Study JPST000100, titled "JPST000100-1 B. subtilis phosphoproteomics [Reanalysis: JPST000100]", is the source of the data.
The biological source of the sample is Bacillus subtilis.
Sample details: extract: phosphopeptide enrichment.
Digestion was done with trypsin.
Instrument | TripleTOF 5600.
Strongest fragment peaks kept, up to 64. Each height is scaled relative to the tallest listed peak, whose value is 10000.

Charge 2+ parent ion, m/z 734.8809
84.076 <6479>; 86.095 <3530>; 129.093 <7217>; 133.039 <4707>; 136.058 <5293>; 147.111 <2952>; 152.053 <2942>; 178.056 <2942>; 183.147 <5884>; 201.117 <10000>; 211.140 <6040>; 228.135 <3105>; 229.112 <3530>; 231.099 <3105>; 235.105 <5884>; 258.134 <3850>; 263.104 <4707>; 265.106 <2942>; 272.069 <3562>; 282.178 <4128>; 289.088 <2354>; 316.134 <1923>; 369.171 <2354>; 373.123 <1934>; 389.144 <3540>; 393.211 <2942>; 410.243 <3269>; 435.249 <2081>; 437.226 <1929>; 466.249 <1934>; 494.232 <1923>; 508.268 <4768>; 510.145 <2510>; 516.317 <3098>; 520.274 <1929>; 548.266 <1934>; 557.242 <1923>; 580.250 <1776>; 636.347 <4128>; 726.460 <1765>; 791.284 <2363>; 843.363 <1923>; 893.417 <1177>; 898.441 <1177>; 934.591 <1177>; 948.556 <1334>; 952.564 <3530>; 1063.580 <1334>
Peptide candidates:
1. DLC(+57.02)QPEPLAQIGK: very likely
Modified residues: carbamidomethylation on C3; Elemental formula: C63H105N17O21S; Precursor mass error: +5.5 ppm; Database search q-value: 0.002; Protein: Dimodular nonribosomal peptide synthase (dhbF, P45745); Organism: Bacillus subtilis; Precursor neutral mass: 1467.747 Da
Fragment assignments:
ion	m/z
immonium L/I	86.095
y1	147.111
b3	389.144
y5	516.317
y7	726.460
y9	952.564
y10-17	1063.580